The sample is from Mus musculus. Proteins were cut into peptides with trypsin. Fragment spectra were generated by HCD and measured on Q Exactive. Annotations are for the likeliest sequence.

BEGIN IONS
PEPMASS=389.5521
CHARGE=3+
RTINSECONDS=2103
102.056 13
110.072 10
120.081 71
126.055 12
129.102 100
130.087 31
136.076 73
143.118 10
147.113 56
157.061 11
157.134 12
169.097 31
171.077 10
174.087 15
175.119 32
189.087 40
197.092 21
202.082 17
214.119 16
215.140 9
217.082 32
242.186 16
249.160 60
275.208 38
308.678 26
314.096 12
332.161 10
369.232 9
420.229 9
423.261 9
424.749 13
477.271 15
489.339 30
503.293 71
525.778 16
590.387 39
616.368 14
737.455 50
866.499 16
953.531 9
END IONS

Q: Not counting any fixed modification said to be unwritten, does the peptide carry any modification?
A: No, there is none to report.

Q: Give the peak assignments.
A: y1 = 147.113; y2 = 275.208; y4 = 489.339; y5 = 590.387; y6 = 737.455; y6^2+ = 369.232; y7 = 866.499; y8 = 953.531; y8^2+ = 477.271; b2 = 214.119; y1-H2O = 129.102; y1-NH3 = 130.087; y7-H2O^2+ = 424.749; y9-NH3^2+ = 525.778; b2-NH3 = 197.092; immonium E = 102.056; immonium F = 120.081

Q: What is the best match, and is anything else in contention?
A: VNSEFTTLKK
Posterior probability: 99%
Other possibilities: none

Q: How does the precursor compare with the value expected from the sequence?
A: m/z (calc) = 389.5520; error = +0.2 ppm.

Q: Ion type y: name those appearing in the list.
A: y1, y2, y4, y5, y6, y7 and y8.

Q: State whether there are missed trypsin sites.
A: n = 1; after K9.

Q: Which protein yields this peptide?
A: Polynucleotide 5'-hydroxyl-kinase NOL9 (Nol9, Q3TZX8), residues 273 to 282.